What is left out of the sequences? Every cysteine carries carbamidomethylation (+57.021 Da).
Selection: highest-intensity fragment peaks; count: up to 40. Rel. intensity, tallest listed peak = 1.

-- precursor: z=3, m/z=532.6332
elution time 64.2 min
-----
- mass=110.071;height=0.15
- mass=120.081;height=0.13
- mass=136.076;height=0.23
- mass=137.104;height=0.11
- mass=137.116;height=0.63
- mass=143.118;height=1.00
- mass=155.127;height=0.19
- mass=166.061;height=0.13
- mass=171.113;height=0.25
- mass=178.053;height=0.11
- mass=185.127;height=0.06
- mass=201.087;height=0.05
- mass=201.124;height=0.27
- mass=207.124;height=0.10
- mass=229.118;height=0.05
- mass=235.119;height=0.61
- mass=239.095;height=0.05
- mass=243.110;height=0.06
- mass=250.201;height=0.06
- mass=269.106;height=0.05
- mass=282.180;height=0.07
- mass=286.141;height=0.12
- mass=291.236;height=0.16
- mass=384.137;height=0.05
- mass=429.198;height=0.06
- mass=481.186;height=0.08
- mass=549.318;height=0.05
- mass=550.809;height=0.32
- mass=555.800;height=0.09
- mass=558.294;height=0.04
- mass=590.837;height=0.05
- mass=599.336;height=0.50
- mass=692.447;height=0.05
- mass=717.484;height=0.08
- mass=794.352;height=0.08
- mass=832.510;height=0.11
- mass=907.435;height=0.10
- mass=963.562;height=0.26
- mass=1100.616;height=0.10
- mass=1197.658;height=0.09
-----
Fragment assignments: 110.071 = imm H, 137.116 = y1-H2O, 143.118 = a2, 155.127 = y1, 171.113 = b2, 185.127 = AL internal, 201.087 = EA internal, 201.124 = DI-CO internal, 207.124 = PH-CO internal, 229.118 = DI internal, 235.119 = PH internal, 250.201 = LK[+8.0142] internal, 269.106 = HM internal, 286.141 = b3, 291.236 = y2, 429.198 = DIEA internal, 481.186 = PHMD internal, 550.809 = y9++, 599.336 = y10++, 717.484 = y6, 832.510 = y7, 1100.616 = y9, 1197.658 = y10
Sequence: AVDIPHMDIEALK[+8.0142]K[+8.0142]
How sure: 0.99
Mods: a heavy SILAC label on K13 and a heavy SILAC label on K14
Precursor error: +3.4 ppm
Share of listed intensity explained: 75%
Bond coverage: 8 of 13
Species: Homo sapiens
Residues the ladder does not order: A1-V2, H6-M7, I9-L12

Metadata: Sample organism: Homo sapiens. Sample details: strain: HEK293; material: cells; extract: streptavidin pulldown; silac mix: light naive cells vs heavy SBP-tagged eIF4A1-expressing cells. Digestion of the proteins employed trypsin. Analysis was carried out on Q Exactive.